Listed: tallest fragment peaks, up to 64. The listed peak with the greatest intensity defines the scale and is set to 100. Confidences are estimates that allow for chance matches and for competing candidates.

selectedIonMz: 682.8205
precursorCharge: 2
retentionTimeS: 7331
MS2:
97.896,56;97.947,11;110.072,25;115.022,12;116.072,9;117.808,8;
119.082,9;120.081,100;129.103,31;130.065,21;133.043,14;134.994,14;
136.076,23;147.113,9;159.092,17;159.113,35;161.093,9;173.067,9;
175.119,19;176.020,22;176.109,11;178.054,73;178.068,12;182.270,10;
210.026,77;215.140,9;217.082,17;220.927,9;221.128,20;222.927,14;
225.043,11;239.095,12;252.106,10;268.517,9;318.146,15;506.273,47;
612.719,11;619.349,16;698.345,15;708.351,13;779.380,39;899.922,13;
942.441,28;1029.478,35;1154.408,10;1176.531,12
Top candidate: STFSYC[Carbamidomethyl]LPSFR
Confidence: near certain, 99%
Next best: none close
Modifications: carbamidomethylation on C6; Chemical formula: C62H89N15O18S; Monoisotopic mass: 1363.6231 Da; Error: +2.5 ppm; Share of listed intensity explained: 36%; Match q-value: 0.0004; Observed mass: 1363.626 Da; Order not shown by the fragments: S1-T2, P8-F10
Matched peaks: imm(F) = 120.081; imm(C(cam)) = 133.043; imm(Y) = 136.076; a2 = 161.093; y1 = 175.119; b3-H2O = 318.146; y4 = 506.273; y5 = 619.349; y6 = 779.380; y7 = 942.441; y8 = 1029.478; y9 = 1176.531

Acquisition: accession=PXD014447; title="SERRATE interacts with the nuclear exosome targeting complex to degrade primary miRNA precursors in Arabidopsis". The sample material stems from Arabidopsis thaliana. Proteins were proteolysed with trypsin. Mass spectrometer used: Q Exactive.